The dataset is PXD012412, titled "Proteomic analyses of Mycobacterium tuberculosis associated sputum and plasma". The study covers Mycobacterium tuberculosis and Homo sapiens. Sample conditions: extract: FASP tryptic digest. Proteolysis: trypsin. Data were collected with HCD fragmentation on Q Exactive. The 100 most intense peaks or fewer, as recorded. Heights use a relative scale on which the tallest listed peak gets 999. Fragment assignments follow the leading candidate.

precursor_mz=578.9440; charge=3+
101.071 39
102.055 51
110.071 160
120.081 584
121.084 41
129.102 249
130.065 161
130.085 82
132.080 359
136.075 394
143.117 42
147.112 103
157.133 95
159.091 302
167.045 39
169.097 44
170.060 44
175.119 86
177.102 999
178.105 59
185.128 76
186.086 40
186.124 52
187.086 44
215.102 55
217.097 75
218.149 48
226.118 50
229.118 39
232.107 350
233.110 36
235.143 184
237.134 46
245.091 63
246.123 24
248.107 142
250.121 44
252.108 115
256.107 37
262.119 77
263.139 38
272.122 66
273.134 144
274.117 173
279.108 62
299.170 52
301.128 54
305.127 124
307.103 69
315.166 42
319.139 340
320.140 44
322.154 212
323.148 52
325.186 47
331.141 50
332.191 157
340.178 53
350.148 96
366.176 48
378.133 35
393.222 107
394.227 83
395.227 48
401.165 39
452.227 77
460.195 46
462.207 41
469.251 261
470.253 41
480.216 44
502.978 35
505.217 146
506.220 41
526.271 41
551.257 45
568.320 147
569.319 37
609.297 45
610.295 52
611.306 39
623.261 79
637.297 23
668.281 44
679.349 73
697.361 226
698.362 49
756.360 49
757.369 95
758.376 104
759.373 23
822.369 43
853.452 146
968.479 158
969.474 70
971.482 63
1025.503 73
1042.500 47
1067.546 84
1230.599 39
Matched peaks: 147.11 y1 | 218.15 y2 | 332.19 y3 | 469.25 y4 | 568.32 y5 | 697.36 y6 | 853.45 y8 | 968.48 y9 | 1067.55 y10 | 1230.60 y11 | 319.14 b2 | 505.22 b3 | 668.28 b4 | 129.10 y1-H2O | 130.09 y1-NH3 | 315.17 y3-NH3 | 452.23 y4-NH3 | 679.35 y6-H2O | 340.18 y6-H2O++ | 301.13 b2-H2O | 177.10 a1 | 186.09 internal-NA | 215.10 internal-VD | 229.12 internal-VE | 235.14 internal-YV-CO | 237.13 internal-VH | 252.11 internal-HN | 263.14 internal-YV | 272.12 internal-VDG | 322.15 internal-WY-CO | 323.15 internal-HNA | 350.15 internal-WY | 366.18 internal-EVH | 401.17 internal-DGVE | 480.22 internal-EVHN | 102.06 imm E | 110.07 imm H | 120.08 imm F | 136.08 imm Y | 159.09 imm W | 121.08 imm F isotope | 178.11 a1 isotope | 320.14 b2 isotope | 470.25 y4 isotope | 506.22 b3 isotope | 569.32 y5 isotope | 698.36 y6 isotope | 969.47 y9 isotope
Top candidate: (cam)-FNWYVDGVEVHNAK
Conf.: 70%
Runners-up: something unlisted (30%)